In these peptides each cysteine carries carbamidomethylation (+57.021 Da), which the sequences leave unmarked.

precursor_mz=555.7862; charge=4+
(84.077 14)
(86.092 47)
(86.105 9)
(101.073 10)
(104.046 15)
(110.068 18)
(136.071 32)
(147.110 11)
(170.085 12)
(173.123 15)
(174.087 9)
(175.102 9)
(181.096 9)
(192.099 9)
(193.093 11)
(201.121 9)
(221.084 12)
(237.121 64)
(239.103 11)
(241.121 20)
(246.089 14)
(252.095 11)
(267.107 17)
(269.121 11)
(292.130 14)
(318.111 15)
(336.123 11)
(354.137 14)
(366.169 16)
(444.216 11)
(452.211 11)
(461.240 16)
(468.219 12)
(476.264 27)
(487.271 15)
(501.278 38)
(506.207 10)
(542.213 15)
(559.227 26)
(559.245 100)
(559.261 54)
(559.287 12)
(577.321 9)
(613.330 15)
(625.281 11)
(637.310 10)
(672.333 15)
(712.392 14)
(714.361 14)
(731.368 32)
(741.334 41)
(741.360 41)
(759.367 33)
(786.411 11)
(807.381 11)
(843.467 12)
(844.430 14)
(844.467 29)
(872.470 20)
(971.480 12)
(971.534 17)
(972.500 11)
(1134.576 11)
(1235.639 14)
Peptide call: REGTDLSIITYGAMVHESLK
Posterior probability: 0.99
Not ruled out: none
Mods: none; Formula: C96H158N26O32S; Error: -4.5 ppm; Share of listed intensity explained: 37%; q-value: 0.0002; Protein: Pyruvate dehydrogenase E1 component subunit beta (pdhB, P21882); Location: 200-219; Precursor neutral mass: 2219.116 Da
Fragment ions:
- 110.068: immonium H
- 147.110: y1
- 269.121: b2-NH3
- 292.130: internal YGA
- 354.137: internal HES
- 444.216: b4
- 476.264: y4
- 542.213: b5-NH3
- 559.245: b5
- 559.261: y10-NH3^2
- 613.330: y5
- 672.333: b6
- 712.392: y6
- 731.368: a7
- 741.360: b7-H2O
- 759.367: b7
- 971.480: y9
- 1134.576: y10

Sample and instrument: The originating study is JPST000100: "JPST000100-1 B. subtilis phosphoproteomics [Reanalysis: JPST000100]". Sample: Bacillus subtilis. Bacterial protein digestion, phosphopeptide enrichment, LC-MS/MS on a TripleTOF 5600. Conditions of this sample: extract: phosphopeptide enrichment. Protease: trypsin. MS used: TripleTOF 5600.